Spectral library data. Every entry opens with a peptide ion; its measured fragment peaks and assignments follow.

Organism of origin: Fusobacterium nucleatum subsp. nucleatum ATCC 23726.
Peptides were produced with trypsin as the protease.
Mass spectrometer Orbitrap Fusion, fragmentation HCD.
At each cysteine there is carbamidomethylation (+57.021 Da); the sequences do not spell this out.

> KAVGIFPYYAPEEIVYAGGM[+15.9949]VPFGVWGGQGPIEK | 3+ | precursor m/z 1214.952
  Mz 173.44 Int 31
  Mz 217.13 Int 8 "int FP-CO"
  Mz 227.10 Int 15 "int PE"
  Mz 245.13 Int 8 "int FP"
  Mz 258.15 Int 8 "y_2-H2O"
  Mz 261.12 Int 8 "int PY"
  Mz 262.09 Int 12 "int GGM[+15.9949]"
  Mz 276.16 Int 9 "y_2"
  Mz 302.15 Int 12 "int PFG"
  Mz 333.13 Int 12
  Mz 356.15 Int 43 "int PEE"
  Mz 373.22 Int 11
  Mz 401.22 Int 12 "int VPFG"
  Mz 404.20 Int 8
  Mz 424.19 Int 10 "int PYY"
  Mz 427.18 Int 6 "int APEE"
  Mz 432.19 Int 8
  Mz 441.23 Int 6
  Mz 469.21 Int 7
  Mz 469.31 Int 21 "b_5"
  Mz 486.29 Int 15 "y_4"
  Mz 495.23 Int 12 "int PYYA"
  Mz 496.20 Int 9
  Mz 540.29 Int 7
  Mz 543.31 Int 36 "y_5"
  Mz 568.30 Int 10 "int PEEIV"
  Mz 588.38 Int 6
  Mz 595.26 Int 7
  Mz 616.38 Int 26 "b_6"
  Mz 642.30 Int 9
  Mz 654.35 Int 8 "y_6-NH3"
  Mz 671.37 Int 6 "y_6"
  Mz 686.35 Int 9 "y_13++"
  Mz 728.39 Int 19 "y_7"
  Mz 731.37 Int 6
  Mz 733.38 Int 15 "b_13++"
  Mz 785.42 Int 49 "y_8"
  Mz 789.92 Int 8 "b_14++"
  Mz 790.42 Int 9 "b_14++ M+1"
  Mz 802.41 Int 7
  Mz 829.41 Int 9 "y_16-NH3++"
  Mz 850.39 Int 10
  Mz 876.50 Int 9 "b_8"
  Mz 954.47 Int 6 "y_9-NH3"
  Mz 963.46 Int 8
  Mz 971.50 Int 56 "y_9"
  Mz 997.45 Int 6
  Mz 1039.56 Int 17 "b_9"
  Mz 1062.52 Int 8
  Mz 1070.56 Int 10 "y_10"
  Mz 1096.56 Int 6
  Mz 1110.59 Int 62 "b_10"
  Mz 1127.59 Int 25 "y_11"
  Mz 1225.60 Int 8
  Mz 1274.67 Int 8 "y_12"
  Mz 1353.69 Int 7 "y_13-H2O"
  Mz 1354.68 Int 8 "y_13-NH3"
  Mz 1371.71 Int 100 "y_13"
  Mz 1465.74 Int 16 "b_13"
  Mz 1470.79 Int 9 "y_14"
  Mz 1578.83 Int 9 "b_14"
  Mz 1668.86 Int 6
  Mz 1677.87 Int 9 "b_15"
  Mz 1731.86 Int 6 "y_17"
P(correct): 0.99